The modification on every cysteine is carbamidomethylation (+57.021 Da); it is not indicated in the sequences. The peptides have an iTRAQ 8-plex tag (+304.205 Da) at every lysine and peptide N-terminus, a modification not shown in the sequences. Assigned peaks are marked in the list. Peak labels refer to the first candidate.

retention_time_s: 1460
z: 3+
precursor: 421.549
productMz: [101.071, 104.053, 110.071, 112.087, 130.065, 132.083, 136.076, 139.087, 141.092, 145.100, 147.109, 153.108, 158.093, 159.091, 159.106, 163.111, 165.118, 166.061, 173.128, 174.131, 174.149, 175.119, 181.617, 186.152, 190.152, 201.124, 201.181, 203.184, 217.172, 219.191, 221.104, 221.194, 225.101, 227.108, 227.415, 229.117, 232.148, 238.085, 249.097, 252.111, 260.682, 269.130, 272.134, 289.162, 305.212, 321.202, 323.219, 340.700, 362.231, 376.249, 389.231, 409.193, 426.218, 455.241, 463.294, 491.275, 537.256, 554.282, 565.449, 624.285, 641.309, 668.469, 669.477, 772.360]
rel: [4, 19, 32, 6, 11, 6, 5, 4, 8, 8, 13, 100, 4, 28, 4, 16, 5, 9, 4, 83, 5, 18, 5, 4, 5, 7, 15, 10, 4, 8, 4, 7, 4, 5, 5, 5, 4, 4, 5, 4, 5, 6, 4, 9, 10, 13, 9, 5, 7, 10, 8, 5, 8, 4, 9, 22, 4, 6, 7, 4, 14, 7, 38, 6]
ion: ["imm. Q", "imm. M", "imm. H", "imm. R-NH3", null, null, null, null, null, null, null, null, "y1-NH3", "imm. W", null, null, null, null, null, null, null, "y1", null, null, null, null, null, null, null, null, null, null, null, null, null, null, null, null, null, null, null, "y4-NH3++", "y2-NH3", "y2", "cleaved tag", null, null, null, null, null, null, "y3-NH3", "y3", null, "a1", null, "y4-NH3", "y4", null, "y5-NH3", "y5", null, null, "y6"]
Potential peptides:
* WMSQHNR	near certain
Share of listed intensity explained: 27% | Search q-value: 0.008 | Protein: Platelet-activating factor acetylhydrolase IB subunit alpha2 (PAFAH1B2, A0A452EKP2) | Position in protein: 24-30 | Observed mass: 1261.625 Da | Stretches of unproven order: none

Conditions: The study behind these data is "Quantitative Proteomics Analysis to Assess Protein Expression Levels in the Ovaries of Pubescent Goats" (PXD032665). In terms of species, the sample is from Capra hircus. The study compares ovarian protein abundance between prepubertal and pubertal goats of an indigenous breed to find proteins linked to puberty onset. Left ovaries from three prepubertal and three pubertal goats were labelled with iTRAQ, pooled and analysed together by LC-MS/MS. The proteins had been digested by trypsin. The measurements were made on Q Exactive HF.